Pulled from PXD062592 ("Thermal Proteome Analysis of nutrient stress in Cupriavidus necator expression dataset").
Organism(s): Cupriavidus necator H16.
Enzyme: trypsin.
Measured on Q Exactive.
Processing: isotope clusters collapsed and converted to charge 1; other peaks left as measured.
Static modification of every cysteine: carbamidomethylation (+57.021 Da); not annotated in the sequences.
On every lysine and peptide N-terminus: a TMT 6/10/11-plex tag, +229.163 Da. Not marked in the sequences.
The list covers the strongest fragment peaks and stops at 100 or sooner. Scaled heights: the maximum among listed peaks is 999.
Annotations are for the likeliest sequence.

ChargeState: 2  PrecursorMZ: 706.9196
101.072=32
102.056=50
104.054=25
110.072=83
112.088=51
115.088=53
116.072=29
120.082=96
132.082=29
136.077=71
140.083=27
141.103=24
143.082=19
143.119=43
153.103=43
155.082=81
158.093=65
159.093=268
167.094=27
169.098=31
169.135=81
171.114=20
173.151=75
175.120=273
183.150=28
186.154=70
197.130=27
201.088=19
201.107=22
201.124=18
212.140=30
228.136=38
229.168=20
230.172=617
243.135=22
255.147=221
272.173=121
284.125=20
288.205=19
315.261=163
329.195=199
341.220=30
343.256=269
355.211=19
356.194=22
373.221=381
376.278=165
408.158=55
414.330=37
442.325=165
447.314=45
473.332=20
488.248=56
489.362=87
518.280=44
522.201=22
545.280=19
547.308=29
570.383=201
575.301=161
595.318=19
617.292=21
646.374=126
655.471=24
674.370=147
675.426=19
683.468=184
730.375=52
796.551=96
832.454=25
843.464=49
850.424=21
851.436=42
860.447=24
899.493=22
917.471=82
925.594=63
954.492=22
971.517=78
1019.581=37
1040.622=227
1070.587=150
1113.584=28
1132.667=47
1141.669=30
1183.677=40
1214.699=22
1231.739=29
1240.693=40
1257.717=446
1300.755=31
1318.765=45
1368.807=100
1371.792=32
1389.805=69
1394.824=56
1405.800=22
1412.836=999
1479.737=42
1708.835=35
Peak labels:
imm Q 101.07
imm E 102.06
imm R-NH3 112.09
y1-NH3+ 158.09
y1+ 175.12
tag ion 230.17
y2-NH3+ 255.15
y2+ 272.17
a1+ 315.26
int. VQL 341.22
b1+ 343.26
y3-H2O+ 355.21
y3-NH3+ 356.19
y3+ 373.22
a2+ 414.33
b2+ 442.33
y4+ 488.25
b3+ 570.38
y5+ 617.29
a4+ 655.47
b4+ 683.47
y6+ 730.38
b5+ 796.55
y7+ 843.46
b6+ 925.59
y8-NH3+ 954.49
y8+ 971.52
b7+ 1040.62
y9+ 1070.59
b8+ 1141.67
parent+ 1412.84
Best match: LVQLLEDTPR
P(correct): 99%
Modified residues: only the fixed ones
Elemental formula: C60[13C]4H110N15[15N]O19
Mass error: +0.6 ppm
Matched intensity: 55%
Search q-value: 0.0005
Protein: Tryptophan synthase alpha chain (trpA, Q0K8H7)
Position in protein: 236-245
Taxon: Cupriavidus necator
Measured neutral mass: 1411.825 Da